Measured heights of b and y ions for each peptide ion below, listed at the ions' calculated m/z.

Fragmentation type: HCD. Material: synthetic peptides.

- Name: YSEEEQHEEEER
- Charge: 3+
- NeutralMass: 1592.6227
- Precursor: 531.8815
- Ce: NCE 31
m/z & Relative intensity & Ion \\
175.119 & 8 & y1+ \\
251.103 & 10 & b2+ \\
304.162 & 17 & y2+ \\
414.678 & 13 & y6++ \\
433.204 & 5 & y3+ \\
478.707 & 3 & y7++ \\
543.228 & 9 & y8++ \\
562.247 & 10 & y4+ \\
607.750 & 23 & y9++ \\
672.271 & 38 & y10++ \\
691.289 & 21 & y5+ \\
715.787 & 100 & y11++ \\
828.348 & 25 & y6+ \\
956.407 & 8 & y7+ \\
1085.449 & 5 & y8+ \\
1214.492 & 3 & y9+ \\

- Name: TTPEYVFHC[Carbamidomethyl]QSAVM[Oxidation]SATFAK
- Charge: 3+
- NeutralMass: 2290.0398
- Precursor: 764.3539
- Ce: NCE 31
m/z & Relative intensity & Ion \\
147.113 & 47 & y1+ \\
183.113 & 7 & y3++ \\
203.103 & 97 & b2+ \\
218.150 & 47 & y2+ \\
365.218 & 43 & y3+ \\
435.723 & 12 & y8++ \\
466.266 & 30 & y4+ \\
537.303 & 21 & y5+ \\
592.261 & 7 & b5+ \\
624.335 & 51 & y6+ \\
691.330 & 22 & b6+ \\
727.332 & 50 & y13++ \\
771.371 & 53 & y7+ \\
800.866 & 43 & y14++ \\
838.398 & 7 & b7+ \\
850.400 & 28 & y15++ \\
870.439 & 45 & y8+ \\
931.932 & 100 & y16++ \\
941.476 & 29 & y9+ \\
996.453 & 54 & y17++ \\
1028.508 & 38 & y10+ \\
1044.979 & 83 & y18++ \\
1156.567 & 13 & y11+ \\
1316.597 & 28 & y12+ \\
1453.656 & 12 & y13+ \\

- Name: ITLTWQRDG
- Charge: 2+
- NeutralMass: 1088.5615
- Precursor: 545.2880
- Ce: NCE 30
m/z & Relative intensity & Ion \\
215.139 & 59 & b2+ \\
331.156 & 5 & y5++ \\
347.167 & 10 & y3+ \\
381.680 & 5 & y6++ \\
429.271 & 5 & b4+ \\
438.222 & 5 & y7++ \\
475.226 & 24 & y4+ \\
488.746 & 1 & y8++ \\
661.305 & 64 & y5+ \\
762.353 & 93 & y6+ \\
875.437 & 100 & y7+ \\
976.485 & 52 & y8+ \\

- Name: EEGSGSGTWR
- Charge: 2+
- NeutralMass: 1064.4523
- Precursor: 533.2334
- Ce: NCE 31
m/z & Relative intensity & Ion \\
175.119 & 13 & y1+ \\
259.092 & 14 & b2+ \\
316.114 & 1 & b3+ \\
361.198 & 17 & y2+ \\
375.680 & 3 & y7++ \\
462.246 & 11 & y3+ \\
519.267 & 53 & y4+ \\
606.299 & 47 & y5+ \\
663.321 & 89 & y6+ \\
750.353 & 23 & y7+ \\
807.374 & 100 & y8+ \\
936.417 & 4 & y9+ \\

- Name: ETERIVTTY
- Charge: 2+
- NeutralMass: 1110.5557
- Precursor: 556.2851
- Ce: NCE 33
m/z & Relative intensity & Ion \\
182.081 & 100 & y1+ \\
231.098 & 4 & b2+ \\
283.129 & 60 & y2+ \\
315.166 & 2 & b5++ \\
384.177 & 5 & y3+ \\
516.241 & 22 & b4+ \\
629.325 & 21 & b5+ \\
728.394 & 45 & b6+ \\
752.430 & 3 & y6+ \\
829.441 & 33 & b7+ \\
881.473 & 9 & y7+ \\
930.489 & 19 & b8+ \\
982.520 & 2 & y8+ \\

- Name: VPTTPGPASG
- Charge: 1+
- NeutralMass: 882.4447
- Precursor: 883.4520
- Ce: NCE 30
m/z & Relative intensity & Ion \\
197.128 & 3 & b2+ \\
298.176 & 1 & b3+ \\
331.161 & 16 & y4+ \\
388.183 & 7 & y5+ \\
399.224 & 4 & b4+ \\
485.235 & 100 & y6+ \\
553.298 & 3 & b6+ \\
586.283 & 11 & y7+ \\
721.388 & 2 & b8+ \\
784.384 & 6 & y9+ \\
808.420 & 1 & b9+ \\

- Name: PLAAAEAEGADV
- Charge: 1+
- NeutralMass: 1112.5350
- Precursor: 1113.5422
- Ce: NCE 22
m/z & Relative intensity & Ion \\
211.144 & 2 & b2+ \\
282.181 & 6 & b3+ \\
353.218 & 12 & b4+ \\
424.255 & 19 & b5+ \\
490.214 & 3 & y5+ \\
553.298 & 60 & b6+ \\
561.251 & 6 & y6+ \\
624.335 & 69 & b7+ \\
690.294 & 13 & y7+ \\
753.378 & 95 & b8+ \\
761.331 & 11 & y8+ \\
810.399 & 37 & b9+ \\
832.368 & 9 & y9+ \\
881.436 & 100 & b10+ \\
903.405 & 8 & y10+ \\
996.463 & 95 & b11+ \\
1016.490 & 1 & y11+ \\

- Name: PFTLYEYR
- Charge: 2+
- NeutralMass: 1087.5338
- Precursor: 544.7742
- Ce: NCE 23
m/z & Relative intensity & Ion \\
175.119 & 2 & y1+ \\
245.128 & 44 & b2+ \\
338.182 & 16 & y2+ \\
346.176 & 19 & b3+ \\
459.260 & 8 & b4+ \\
467.225 & 8 & y3+ \\
496.248 & 2 & y7++ \\
622.324 & 3 & b5+ \\
630.288 & 34 & y4+ \\
743.372 & 21 & y5+ \\
751.366 & 6 & b6+ \\
844.420 & 100 & y6+ \\
991.488 & 27 & y7+ \\